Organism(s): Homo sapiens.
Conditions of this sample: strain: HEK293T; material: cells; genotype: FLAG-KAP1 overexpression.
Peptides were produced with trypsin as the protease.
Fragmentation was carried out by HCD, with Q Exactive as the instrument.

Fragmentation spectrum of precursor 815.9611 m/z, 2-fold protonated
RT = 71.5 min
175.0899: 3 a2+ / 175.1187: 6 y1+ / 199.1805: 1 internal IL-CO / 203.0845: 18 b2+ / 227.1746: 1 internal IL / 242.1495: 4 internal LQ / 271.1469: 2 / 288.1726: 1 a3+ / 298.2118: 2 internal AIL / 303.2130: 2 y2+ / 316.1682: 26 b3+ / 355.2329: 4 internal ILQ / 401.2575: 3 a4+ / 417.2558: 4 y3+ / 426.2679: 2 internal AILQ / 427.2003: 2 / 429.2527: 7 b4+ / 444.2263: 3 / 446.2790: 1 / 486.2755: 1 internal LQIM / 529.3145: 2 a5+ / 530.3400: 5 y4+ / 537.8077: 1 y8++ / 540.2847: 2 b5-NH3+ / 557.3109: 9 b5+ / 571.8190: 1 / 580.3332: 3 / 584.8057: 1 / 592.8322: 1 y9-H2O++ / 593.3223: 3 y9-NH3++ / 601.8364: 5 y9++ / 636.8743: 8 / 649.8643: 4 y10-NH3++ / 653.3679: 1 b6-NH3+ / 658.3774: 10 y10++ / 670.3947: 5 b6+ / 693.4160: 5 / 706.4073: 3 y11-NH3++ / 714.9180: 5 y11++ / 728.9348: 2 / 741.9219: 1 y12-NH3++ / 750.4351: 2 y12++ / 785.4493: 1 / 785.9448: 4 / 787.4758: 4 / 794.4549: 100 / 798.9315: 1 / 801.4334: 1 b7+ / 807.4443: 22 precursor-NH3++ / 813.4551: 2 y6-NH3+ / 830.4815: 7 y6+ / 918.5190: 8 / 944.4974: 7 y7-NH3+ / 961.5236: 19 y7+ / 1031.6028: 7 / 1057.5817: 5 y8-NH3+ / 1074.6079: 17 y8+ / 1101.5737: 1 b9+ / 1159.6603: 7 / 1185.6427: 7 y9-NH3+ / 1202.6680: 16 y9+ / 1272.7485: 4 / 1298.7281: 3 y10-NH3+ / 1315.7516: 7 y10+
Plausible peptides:
#1 MAILQIMK(+43.01)ELNKR [good]
Modified residues: carbamylation on K8 | Elemental formula: C70H127N21O19S2 | Share of listed intensity explained: 61% | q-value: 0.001 | Taxon: Homo sapiens | Measured neutral mass: 1629.908 Da